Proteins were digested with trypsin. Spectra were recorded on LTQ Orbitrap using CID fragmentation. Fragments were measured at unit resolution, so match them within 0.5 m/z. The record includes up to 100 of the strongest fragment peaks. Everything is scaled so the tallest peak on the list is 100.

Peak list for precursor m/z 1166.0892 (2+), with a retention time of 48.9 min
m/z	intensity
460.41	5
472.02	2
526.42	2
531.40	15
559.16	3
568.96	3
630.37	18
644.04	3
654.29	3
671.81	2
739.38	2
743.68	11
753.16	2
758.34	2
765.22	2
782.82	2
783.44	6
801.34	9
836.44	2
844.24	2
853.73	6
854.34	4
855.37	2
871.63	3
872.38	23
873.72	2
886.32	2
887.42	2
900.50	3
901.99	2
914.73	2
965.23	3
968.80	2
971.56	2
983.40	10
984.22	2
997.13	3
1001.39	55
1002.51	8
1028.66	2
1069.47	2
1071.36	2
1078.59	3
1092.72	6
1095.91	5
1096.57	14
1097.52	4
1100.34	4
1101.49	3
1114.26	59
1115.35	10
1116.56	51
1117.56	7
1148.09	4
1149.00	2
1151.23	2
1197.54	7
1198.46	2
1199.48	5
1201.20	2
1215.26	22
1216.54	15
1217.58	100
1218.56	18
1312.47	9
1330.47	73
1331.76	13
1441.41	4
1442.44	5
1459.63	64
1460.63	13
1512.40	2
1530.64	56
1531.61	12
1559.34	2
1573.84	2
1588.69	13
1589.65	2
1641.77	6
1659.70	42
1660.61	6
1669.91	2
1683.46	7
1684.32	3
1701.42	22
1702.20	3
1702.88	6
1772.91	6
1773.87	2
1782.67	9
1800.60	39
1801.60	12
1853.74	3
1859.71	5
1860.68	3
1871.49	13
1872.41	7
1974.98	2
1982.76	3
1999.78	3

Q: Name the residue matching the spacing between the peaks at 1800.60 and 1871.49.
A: The gap is 70.89, which matches alanine (A), residue mass 71.04.

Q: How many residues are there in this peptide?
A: Residues: 22.

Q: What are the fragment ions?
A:
531.40: y(5)
630.37: y(6) +V
1116.56: y(10)
1217.58: y(11) +T
1459.63: y(13) +EI
1530.64: y(14) +A
1659.70: y(15) +E
1859.71: y(17) +SL
1974.98: y(18) +D
559.16: b(6)
801.34: b(8) +LE
1114.26: b(11) +AEI
1215.26: b(12) +T
1588.69: b(15) +DEE
1701.42: b(16) +I
1800.60: b(17) +V
1871.49: b(18) +A
1199.48: y(11)-H2O
1641.77: y(15)-H2O
654.29: b(7)-H2O
1096.57: b(11)-H2O
1197.54: b(12)-H2O
1312.47: b(13)-H2O
1782.67: b(17)-H2O
1853.74: b(18)-H2O
1982.76: b(19)-H2O
872.38: y(8) or b(9)
983.40: b(10)-H2O or y(9)-H2O
1001.39: y(9) or b(10)
1330.47: y(12) or b(13)
1097.52: b(11)-H2O 13C
1115.35: b(11) 13C
1117.56: y(10) 13C
1198.46: b(12)-H2O 13C
1218.56: y(11) 13C
1460.63: y(13) 13C
1531.61: y(14) 13C
1589.65: b(15) 13C
1660.61: y(15) 13C
1801.60: b(17) 13C
1860.68: y(17) 13C
1872.41: b(18) 13C

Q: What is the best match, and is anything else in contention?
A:
#1 GAEVDSLEAEITDEEIVAELAK | 90%